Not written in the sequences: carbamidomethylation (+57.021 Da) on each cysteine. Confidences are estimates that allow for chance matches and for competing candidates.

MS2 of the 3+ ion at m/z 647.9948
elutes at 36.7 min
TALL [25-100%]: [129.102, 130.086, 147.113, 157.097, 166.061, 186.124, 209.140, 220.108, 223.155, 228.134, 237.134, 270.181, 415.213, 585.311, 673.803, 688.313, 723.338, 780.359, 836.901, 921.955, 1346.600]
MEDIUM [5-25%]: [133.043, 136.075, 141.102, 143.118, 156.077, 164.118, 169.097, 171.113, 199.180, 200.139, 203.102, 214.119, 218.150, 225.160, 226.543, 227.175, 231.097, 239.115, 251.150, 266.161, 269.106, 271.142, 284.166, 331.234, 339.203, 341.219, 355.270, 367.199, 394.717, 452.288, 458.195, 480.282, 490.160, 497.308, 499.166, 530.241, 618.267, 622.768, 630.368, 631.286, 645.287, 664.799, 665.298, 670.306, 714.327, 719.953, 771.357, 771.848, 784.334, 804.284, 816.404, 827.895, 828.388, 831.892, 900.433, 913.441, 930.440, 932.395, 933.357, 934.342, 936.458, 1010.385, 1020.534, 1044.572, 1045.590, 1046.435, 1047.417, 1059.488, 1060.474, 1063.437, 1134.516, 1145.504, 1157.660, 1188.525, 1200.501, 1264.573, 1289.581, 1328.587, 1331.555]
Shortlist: {"VGLLNVGTEENKGTDMHK": "99%"}
PTMs: none; Chemical formula: C81H136N24O29S; Theoretical neutral mass: 1940.9626 Da; Intensity explained: 59%; Precursor neutral mass: 1940.963 Da; Order not fixed by the main ion series: M16-H17
Peak assignments: 129.102 is a2, 130.086 is y1-NH3, 143.118 is internal GL-CO, 147.113 is y1, 157.097 is b2, 171.113 is internal GL, 186.124 is internal KG, 199.180 is internal LL-CO, 200.139 is internal LN-CO, 203.102 is internal TE-CO, 214.119 is internal NV, 227.175 is internal LL, 228.134 is internal LN, 231.097 is internal TE, 266.161 is y2-H2O, 269.106 is internal MH, 270.181 is b3, 271.142 is internal NVG, 341.219 is internal LLN, 415.213 is y3, 480.282 is b5-NH3, 497.308 is b5, 530.241 is y4, 631.286 is y5, 645.287 is y11^2, 664.799 is y12-H2O^2, 665.298 is y12-H2O^2 M+1, 673.803 is y12^2, 688.313 is y6, 714.327 is y13-H2O^2, 723.338 is y13^2, 771.357 is y14-H2O^2, 771.848 is y14-NH3^2, 780.359 is y14^2, 816.404 is y7, 827.895 is y15-H2O^2, 828.388 is y15-NH3^2, 836.901 is y15^2, 913.441 is y17-NH3^2, 921.955 is y17^2, 930.440 is y8, 1059.488 is y9, 1188.525 is y10, 1289.581 is y11, 1328.587 is y12-H2O, 1346.600 is y12

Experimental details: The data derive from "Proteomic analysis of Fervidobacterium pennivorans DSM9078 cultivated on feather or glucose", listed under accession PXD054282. The biological material was derived from Fervidobacterium pennivorans DSM 9078. Conditions of this sample: strain: DSM 9078; genome: CP003260. Proteins were digested with trypsin. Note that the instrument was Orbitrap Exploris 480.